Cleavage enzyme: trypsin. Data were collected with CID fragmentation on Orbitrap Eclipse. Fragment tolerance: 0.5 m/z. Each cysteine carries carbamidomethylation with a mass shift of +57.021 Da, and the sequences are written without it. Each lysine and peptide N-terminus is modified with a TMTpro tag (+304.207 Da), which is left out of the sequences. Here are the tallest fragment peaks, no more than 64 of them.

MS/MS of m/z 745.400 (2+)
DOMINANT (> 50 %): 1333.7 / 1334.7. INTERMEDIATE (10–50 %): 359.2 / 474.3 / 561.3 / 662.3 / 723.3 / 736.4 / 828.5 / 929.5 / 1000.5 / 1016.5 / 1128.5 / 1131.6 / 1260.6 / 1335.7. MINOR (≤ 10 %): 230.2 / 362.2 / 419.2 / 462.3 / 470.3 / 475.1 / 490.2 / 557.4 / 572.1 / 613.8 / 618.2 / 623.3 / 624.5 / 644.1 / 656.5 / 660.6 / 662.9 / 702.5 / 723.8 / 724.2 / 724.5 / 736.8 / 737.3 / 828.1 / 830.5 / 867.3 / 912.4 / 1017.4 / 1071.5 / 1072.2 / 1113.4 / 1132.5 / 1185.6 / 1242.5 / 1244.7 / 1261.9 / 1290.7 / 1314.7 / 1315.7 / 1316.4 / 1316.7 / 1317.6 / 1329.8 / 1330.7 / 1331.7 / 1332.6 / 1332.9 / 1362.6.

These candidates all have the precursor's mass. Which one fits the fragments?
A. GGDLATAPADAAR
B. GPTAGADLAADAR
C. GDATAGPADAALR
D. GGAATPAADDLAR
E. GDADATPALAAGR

It's D: GGAATPAADDLAR. Matches (b and y ions) = 6 for A, 4 for B, 5 for C, 18 for D and 4 for E.

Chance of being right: 99%
Peak assignments: b5 at 662.3 | b9 at 1016.5 | b10 at 1131.6 | y4 at 474.3 | y8 at 828.5 | y3 at 359.2 | b4 at 561.3 | precursor-H2O++ at 736.4 | y10 at 1000.5 | y12 at 1128.5 | y9 at 929.5 | b12 at 1315.7 | b3 at 490.2 | b1 at 362.2 | y11 at 1071.5 | b2 at 419.2 | b11 at 1244.7 | a3 at 462.3 | b9 M+1 at 1017.4 | b7 at 830.5 | b10 M+1 at 1132.5 | y4 M+1 at 475.1 | y9-NH3 at 912.4